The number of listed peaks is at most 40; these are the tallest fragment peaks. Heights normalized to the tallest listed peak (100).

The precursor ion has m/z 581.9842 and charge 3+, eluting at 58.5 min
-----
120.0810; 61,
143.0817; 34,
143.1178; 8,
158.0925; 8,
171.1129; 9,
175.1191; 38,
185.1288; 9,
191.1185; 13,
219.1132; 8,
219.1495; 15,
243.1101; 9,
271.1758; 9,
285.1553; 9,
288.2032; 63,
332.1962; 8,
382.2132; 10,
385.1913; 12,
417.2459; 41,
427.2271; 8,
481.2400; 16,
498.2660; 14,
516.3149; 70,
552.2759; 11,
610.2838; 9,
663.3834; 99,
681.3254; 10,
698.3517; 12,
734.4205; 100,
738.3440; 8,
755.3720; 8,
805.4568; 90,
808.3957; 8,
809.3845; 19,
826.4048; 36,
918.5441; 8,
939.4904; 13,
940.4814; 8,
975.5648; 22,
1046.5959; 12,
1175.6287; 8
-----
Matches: {"AAAGNLAEAGLAAFVEIR": 0.99}
Molecular formula: C77H126N22O24; Theoretical neutral mass: 1742.9315 Da; Precursor mass error: -0.4 ppm; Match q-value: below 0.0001; Protein match: O-methyltransferase (FRAAL5598, Q0RE80); Residues: 118-135; Observed mass: 1742.931 Da; Order not shown by the fragments: A3-L6, A7-E8
Annotation: y1 175.1191, y2 288.2032, y3 417.2459, y4 516.3149, y5 663.3834, y5 2+ 332.1962, y6 734.4205, y7 805.4568, y8 918.5441, y9 975.5648, y10 1046.5959, b2 143.0817, b6 498.2660, b8 698.3517, b10 826.4048, b11 939.4904, y1-NH3 158.0925, y2-NH3 271.1758, b6-NH3 481.2400, b7-NH3 552.2759, b8-NH3 681.3254, b10-H2O 808.3957, b10-NH3 809.3845, int. GL-CO 143.1178, int. GL 171.1129, int. LA 185.1288, int. AF-CO 191.1185, int. AF 219.1132, int. AGN 243.1101, int. GNL 285.1553, imm F 120.0810

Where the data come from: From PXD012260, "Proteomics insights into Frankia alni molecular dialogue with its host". Taxon: Frankia alni ACN14a. Experimental condition: strain: ACN14a. Digestion of the proteins employed trypsin. The peptides were measured on Q Exactive.